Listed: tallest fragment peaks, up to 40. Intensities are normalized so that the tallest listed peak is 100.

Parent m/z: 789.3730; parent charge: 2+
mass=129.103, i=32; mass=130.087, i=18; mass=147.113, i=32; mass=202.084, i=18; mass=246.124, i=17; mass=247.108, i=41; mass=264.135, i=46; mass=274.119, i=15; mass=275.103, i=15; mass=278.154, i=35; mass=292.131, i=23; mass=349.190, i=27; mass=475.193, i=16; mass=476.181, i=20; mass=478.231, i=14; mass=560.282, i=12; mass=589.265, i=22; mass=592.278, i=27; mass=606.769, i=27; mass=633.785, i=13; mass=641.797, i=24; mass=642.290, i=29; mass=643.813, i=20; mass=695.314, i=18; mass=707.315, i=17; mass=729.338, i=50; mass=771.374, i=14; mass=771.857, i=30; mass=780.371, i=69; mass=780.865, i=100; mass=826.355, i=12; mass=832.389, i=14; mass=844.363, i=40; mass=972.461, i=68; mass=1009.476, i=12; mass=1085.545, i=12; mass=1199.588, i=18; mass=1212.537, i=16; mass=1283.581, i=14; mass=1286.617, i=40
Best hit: QYSNIKDHNEAMK (99%)
Chemical formula: C66H104N20O23S
Calculated mass: 1576.7304 Da
Backbone bonds with an ion: 11 of 12
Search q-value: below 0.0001
Source protein: Uncharacterized protein (FUG_LOCUS421355, A0A2H3HCL8)
Taxon: Gibberella zeae
Precursor neutral mass: 1576.731 Da
Order taken from the database: Q1-Y2
Peak annotations:
mass=129.103, i=32, id=y1-H2O; mass=130.087, i=18, id=y1-NH3; mass=147.113, i=32, id=y1; mass=202.084, i=18, id=internal SN; mass=246.124, i=17, id=unknown; mass=247.108, i=41, id=unknown; mass=264.135, i=46, id=a2; mass=274.119, i=15, id=b2-H2O; mass=275.103, i=15, id=b2-NH3; mass=278.154, i=35, id=y2; mass=292.131, i=23, id=b2; mass=349.190, i=27, id=y3; mass=475.193, i=16, id=b4-H2O; mass=476.181, i=20, id=b4-NH3; mass=478.231, i=14, id=y4; mass=560.282, i=12, id=unknown; mass=589.265, i=22, id=b5-NH3; mass=592.278, i=27, id=y5; mass=606.769, i=27, id=b10-NH3++; mass=633.785, i=13, id=unknown; mass=641.797, i=24, id=b11-H2O++; mass=642.290, i=29, id=b11-NH3++; mass=643.813, i=20, id=y11++; mass=695.314, i=18, id=unknown; mass=707.315, i=17, id=b12-H2O++; mass=729.338, i=50, id=y6; mass=771.374, i=14, id=unknown; mass=771.857, i=30, id=unknown; mass=780.371, i=69, id=precursor-H2O++; mass=780.865, i=100, id=precursor-NH3++; mass=826.355, i=12, id=y7-H2O; mass=832.389, i=14, id=b7-NH3; mass=844.363, i=40, id=y7; mass=972.461, i=68, id=y8; mass=1009.476, i=12, id=unknown; mass=1085.545, i=12, id=y9; mass=1199.588, i=18, id=y10; mass=1212.537, i=16, id=b10-NH3; mass=1283.581, i=14, id=b11-NH3; mass=1286.617, i=40, id=y11

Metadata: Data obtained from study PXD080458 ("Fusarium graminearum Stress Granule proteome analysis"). Source organism: Fusarium graminearum. Sample conditions: extract: stress granule-enriched fraction. Proteins were cut into peptides with trypsin. Measured on Q Exactive.